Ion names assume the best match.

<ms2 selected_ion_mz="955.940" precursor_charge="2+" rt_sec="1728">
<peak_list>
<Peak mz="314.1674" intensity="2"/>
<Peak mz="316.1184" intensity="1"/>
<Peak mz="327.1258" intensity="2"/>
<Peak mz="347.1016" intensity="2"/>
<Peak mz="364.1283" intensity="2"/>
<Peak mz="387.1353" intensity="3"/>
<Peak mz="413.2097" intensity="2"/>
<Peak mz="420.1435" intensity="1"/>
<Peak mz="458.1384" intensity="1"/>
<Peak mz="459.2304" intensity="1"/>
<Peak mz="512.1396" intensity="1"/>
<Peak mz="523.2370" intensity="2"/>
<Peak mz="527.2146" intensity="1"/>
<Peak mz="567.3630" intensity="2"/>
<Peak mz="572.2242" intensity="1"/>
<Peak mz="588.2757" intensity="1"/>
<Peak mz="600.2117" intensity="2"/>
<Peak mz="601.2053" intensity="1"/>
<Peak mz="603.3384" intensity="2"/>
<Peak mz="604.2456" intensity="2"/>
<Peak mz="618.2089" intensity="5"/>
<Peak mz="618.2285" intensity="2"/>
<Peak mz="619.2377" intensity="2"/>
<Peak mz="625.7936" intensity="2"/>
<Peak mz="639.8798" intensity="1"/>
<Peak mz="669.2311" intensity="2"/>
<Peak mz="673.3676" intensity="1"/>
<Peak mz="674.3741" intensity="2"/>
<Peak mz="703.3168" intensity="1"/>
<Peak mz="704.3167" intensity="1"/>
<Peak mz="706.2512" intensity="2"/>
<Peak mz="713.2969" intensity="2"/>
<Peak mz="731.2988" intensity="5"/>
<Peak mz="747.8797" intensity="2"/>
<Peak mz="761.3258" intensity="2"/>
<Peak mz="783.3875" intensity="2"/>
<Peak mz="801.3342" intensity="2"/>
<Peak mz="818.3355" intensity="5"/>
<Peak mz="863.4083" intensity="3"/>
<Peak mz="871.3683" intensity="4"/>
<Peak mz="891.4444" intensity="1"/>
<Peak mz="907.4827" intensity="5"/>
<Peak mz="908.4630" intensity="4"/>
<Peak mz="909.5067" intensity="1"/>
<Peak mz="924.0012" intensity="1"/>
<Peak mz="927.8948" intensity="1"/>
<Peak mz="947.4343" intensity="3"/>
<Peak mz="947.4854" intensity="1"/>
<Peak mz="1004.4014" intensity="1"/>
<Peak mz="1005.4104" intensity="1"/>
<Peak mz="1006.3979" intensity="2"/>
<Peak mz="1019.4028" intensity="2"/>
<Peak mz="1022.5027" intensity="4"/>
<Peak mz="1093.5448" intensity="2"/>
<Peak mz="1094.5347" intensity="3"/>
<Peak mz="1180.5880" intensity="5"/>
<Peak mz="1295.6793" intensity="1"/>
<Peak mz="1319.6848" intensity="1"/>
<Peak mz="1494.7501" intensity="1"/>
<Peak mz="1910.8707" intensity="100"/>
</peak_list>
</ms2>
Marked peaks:
b3: 347.1016
b6-H2O: 600.2117
b6: 618.2285
y6: 673.3676
b7-H2O: 713.2969
b7: 731.2988
b8: 818.3355
b9-H2O: 871.3683
y8: 907.4827
prec-NH3²⁺: 947.4343
b10: 1004.4014
b10 iso1: 1005.4104
y9: 1022.5027
y10: 1093.5448
y11: 1180.5880
prec: 1910.8707
Peptide candidates:
1. N(+0.98)AC(+57.02)AEALSADPHAENLAR (prob. 0.75)
Neutral mass: 1909.865 Da

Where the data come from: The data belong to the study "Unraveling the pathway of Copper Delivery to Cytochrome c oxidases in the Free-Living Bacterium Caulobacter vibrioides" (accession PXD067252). The sample was obtained from Caulobacter vibrioides NA1000. Conditions of this sample: strain: NA1000; material: whole cells. The proteins had been digested by trypsin. Which instrument? timsTOF Pro.